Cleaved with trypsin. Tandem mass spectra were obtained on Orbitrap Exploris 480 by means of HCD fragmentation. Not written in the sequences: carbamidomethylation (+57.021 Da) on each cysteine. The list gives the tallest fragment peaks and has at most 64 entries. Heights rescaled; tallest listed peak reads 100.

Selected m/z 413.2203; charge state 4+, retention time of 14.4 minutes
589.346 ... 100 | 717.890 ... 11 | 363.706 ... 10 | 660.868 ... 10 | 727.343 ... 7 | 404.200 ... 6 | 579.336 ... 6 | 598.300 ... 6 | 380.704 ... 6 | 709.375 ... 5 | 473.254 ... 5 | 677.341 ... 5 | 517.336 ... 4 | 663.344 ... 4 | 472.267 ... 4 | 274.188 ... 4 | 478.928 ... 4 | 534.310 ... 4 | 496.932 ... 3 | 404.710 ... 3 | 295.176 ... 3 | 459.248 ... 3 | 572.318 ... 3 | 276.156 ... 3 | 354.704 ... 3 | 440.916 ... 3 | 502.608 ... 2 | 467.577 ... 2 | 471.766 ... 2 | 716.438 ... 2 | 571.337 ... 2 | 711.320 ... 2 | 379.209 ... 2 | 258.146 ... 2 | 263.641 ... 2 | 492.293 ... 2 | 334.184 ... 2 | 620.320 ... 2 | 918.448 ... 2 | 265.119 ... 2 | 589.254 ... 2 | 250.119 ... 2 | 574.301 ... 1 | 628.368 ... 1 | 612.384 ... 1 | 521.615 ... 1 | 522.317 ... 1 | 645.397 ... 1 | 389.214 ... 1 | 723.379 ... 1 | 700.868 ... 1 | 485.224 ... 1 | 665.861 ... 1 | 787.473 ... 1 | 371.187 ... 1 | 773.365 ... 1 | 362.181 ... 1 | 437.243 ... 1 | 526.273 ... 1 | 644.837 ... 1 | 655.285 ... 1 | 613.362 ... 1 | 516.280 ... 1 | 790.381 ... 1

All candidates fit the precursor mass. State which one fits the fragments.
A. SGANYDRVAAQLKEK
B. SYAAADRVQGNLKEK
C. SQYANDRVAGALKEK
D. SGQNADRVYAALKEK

Answer: A (SGANYDRVAAQLKEK). Matched fragment ions of the b and y series: 12 for A, 3 for B, 7 for C and 4 for D.

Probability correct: 0.99
Identified fragments:
ion	m/z
y2-18	258.146
y2	276.156
y11^3+	440.916
y12^3+	478.928
y13^3+	502.608
y4	517.336
y14^3+	521.615
y10^2+	579.336
y5-17	628.368
y5	645.397
y11^2+	660.868
y12-17^2+	709.375
y6	716.438
y12^2+	717.890
y7	787.473